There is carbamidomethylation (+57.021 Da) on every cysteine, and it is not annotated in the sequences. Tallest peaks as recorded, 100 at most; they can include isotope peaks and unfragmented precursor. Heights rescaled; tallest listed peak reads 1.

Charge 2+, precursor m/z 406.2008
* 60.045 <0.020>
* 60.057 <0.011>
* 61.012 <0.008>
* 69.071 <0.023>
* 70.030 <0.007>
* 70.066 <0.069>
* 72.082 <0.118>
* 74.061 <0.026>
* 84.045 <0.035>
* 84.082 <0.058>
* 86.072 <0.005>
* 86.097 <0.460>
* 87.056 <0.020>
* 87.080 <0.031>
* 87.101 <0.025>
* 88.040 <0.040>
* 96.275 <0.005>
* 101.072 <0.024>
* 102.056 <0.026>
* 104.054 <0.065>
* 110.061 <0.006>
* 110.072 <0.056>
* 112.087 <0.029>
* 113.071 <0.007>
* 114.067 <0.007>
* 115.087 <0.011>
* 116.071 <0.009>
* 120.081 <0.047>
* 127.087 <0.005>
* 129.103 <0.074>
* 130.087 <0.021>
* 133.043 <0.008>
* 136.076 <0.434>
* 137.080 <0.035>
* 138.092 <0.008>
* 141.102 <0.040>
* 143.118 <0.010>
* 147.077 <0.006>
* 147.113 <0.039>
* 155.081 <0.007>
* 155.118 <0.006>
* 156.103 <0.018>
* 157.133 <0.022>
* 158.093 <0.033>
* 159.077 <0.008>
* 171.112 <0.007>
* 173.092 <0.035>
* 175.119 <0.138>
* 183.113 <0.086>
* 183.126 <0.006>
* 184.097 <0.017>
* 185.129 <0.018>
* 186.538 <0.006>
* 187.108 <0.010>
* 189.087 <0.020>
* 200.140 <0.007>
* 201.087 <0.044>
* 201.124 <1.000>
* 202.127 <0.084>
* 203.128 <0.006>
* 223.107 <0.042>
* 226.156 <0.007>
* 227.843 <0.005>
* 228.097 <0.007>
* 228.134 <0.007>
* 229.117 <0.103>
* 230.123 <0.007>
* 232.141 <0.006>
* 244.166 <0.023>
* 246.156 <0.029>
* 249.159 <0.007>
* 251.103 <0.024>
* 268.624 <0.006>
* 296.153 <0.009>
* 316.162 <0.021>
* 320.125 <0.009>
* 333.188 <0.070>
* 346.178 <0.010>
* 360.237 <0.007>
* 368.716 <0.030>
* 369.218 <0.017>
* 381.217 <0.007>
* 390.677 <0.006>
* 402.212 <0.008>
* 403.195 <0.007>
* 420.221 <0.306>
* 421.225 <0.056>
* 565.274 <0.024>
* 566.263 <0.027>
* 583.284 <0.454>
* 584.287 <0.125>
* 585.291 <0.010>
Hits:
1) DLYSSAR | confident
Modifications: none
Formula: C34H54N10O13
Precursor mass error: -0.2 ppm
Bonds covered: 5 of 6
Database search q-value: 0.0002
Protein match: Polysaccharide export protein (Pden_1559, A1B2B5)
Residues: 241-247
Measured neutral mass: 810.387 Da
Order not shown by the fragments: D1-L2
Ion assignments: y1 (175.119), y2 (246.156), y3 (333.188), y4 (420.221), y5 (583.284), b2 (229.117), y1-NH3 (158.093), y3-NH3 (316.162), y4-H2O (402.212), y4-NH3 (403.195), y5-H2O (565.274), a1 (88.040), a2 (201.124), int SA (159.077), int YS-CO (223.107), int YS (251.103), Imm-S (60.045), Imm-L/I (86.097), Imm-R-NH3 (112.087), Imm-Y (136.076), Imm-L/I M+1 (87.101), Imm-Y M+1 (137.080), a2 M+1 (202.127), a2 M+2 (203.128), b2 M+1 (230.123), y4 M+1 (421.225), y5 M+1 (584.287), y5 M+2 (585.291)

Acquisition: The sample was taken from Paracoccus denitrificans PD1222. The study asks how marine Proteobacteria assimilate glyoxylate derived from glycolate, and proposes the β-hydroxyaspartate cycle. The proteome of Paracoccus denitrificans grown on glycolate was compared with growth on succinate, with four replicate cultures per carbon source. Mid-exponential cells in minimal medium with succinate or glycolate; SDS lysis with heat and sonication, TCEP reduction, iodoacetamide alkylation, SP3 cleanup, trypsin digestion, C18 desalting; LC-MS/MS on Q Exactive. Conditions of this sample: strain: PD1222; material: cells; time: mid-exponential phase; extract: SDS lysate, tryptic peptides (SP3). Cleaved with trypsin. Analysis was carried out on Q Exactive.